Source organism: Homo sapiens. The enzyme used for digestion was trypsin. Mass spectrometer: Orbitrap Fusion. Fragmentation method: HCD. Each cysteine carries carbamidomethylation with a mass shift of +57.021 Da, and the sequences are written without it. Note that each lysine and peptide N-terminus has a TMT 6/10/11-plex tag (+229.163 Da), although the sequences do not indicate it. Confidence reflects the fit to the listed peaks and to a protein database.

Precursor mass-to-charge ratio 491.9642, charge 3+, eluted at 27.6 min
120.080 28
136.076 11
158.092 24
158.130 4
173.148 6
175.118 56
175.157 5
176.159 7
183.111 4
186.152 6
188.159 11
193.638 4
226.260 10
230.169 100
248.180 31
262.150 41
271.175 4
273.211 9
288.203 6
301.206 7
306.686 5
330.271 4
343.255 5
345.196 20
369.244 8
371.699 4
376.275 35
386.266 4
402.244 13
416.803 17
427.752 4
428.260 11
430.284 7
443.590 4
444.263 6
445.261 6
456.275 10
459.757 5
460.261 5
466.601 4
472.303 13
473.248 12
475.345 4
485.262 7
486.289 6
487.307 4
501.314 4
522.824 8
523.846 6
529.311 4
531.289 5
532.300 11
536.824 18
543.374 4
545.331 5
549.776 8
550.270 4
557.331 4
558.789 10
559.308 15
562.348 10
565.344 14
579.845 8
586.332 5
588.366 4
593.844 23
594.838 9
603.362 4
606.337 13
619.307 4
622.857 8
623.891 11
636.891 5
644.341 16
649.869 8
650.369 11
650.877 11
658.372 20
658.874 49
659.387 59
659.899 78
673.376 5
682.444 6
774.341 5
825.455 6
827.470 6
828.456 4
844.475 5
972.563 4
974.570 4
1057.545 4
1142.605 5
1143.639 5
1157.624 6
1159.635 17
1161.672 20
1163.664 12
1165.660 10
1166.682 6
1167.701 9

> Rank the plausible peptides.
DQLKENLR
Probability correct: 99%

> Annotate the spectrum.
- y1-NH3, 158.092
- y1, 175.118
- intact tag, 230.169
- y2-NH3, 271.175
- y2, 288.203
- b1, 345.196
- y3, 402.244
- a2, 445.261
- b4++, 472.303
- b2, 473.248
- precursor-NH3+++, 486.289
- y6++, 501.314
- y4, 531.289
- b5++, 536.824
- y7++, 565.344
- b3, 586.332
- b6++, 593.844

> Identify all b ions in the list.
b1, b2, b3, b4, b5 and b6.

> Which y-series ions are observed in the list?
y1, y2, y3, y4, y6 and y7.